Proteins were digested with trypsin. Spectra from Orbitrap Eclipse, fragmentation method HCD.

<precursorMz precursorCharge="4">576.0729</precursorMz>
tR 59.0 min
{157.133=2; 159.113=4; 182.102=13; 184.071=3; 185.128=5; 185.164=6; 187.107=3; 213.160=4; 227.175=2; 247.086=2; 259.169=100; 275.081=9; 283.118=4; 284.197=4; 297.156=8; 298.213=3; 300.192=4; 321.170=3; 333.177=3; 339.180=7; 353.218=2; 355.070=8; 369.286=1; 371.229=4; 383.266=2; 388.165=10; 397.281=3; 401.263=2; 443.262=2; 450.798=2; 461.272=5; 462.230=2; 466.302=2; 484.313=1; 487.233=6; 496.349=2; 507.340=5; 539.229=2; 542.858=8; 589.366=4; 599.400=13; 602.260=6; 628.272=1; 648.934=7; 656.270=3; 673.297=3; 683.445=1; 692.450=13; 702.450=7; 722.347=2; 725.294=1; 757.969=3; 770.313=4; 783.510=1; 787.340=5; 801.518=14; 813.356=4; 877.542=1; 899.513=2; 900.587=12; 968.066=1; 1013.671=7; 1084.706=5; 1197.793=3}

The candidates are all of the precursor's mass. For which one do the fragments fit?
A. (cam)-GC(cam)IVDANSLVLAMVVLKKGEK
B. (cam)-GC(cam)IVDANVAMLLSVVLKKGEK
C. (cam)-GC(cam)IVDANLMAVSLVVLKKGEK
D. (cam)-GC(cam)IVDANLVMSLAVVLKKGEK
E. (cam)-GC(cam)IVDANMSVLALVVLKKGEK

Which one? E, (cam)-GC(cam)IVDANMSVLALVVLKKGEK. Compare the matched b and y ions: 15 for A, 15 for B, 17 for C, 17 for D and 23 for E.

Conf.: 0.85
Fragment ions: 157.133: int LA-CO; 159.113: int SV-CO; 185.128: int LA; 185.164: int IV-CO; 187.107: int SV; 213.160: int IV; 247.086: a2; 275.081: b2; 284.197: int VLA; 298.213: int LAL; 300.192: int SVL; 333.177: y3; 371.229: int SVLA; 383.266: int ALVV; 388.165: b3; 397.281: int VLAL; 401.263: y7++; 443.262: y4-H2O; 450.798: y8++; 461.272: y4; 487.233: b4; 507.340: y9++; 542.858: y10++; 589.366: y5; 599.400: y11++; 602.260: b5; 648.934: y12++; 673.297: b6; 683.445: y13-H2O++; 692.450: y13++; 702.450: y6; 757.969: y14++; 770.313: b7-NH3; 783.510: y7-H2O; 787.340: b7; 801.518: y7; 899.513: y17-NH3++; 900.587: y8; 1013.671: y9; 1084.706: y10; 1197.793: y11